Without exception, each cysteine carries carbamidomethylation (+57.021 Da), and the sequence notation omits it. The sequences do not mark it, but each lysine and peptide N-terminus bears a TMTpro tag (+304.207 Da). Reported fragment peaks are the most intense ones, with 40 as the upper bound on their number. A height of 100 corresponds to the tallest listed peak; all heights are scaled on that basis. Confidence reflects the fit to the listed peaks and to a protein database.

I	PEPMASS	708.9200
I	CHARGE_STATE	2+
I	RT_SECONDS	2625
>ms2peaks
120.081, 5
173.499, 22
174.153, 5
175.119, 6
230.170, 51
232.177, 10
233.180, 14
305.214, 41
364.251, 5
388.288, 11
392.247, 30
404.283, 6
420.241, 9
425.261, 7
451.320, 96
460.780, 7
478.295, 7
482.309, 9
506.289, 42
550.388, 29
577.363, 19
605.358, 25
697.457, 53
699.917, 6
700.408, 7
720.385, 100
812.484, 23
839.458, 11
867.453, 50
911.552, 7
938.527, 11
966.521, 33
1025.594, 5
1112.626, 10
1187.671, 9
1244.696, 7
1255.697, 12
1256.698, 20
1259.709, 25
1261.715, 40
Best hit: SNVDFVK, near certain
Mods: only the fixed ones
Chemical formula: C52[13C]14H107N11[15N]4O18
Theoretical neutral mass: 1415.8270 Da
Mass error: -1.1 ppm
Matched intensity: 68%
Taxon: Rattus norvegicus
Neutral mass: 1415.825 Da
Order not fixed by the main ion series: none
Assigned peaks:
Imm-F: 120.081
intact tag: 305.214
a1: 364.251
b1: 392.247
y1: 451.320
a2: 478.295
b2: 506.289
y2: 550.388
a3: 577.363
b3: 605.358
y3: 697.457
prec-H2O^2+: 699.917
prec-NH3^2+: 700.408
b4: 720.385
y4: 812.484
a5: 839.458
b5: 867.453
y5: 911.552
a6: 938.527
b6: 966.521
y6: 1025.594

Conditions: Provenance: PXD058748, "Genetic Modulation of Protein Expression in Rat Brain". In terms of species, the sample is from Rattus norvegicus. Conditions of this sample: material: whole brain. Digestion: trypsin. Fragmentation: HCD; instrument: Orbitrap Fusion.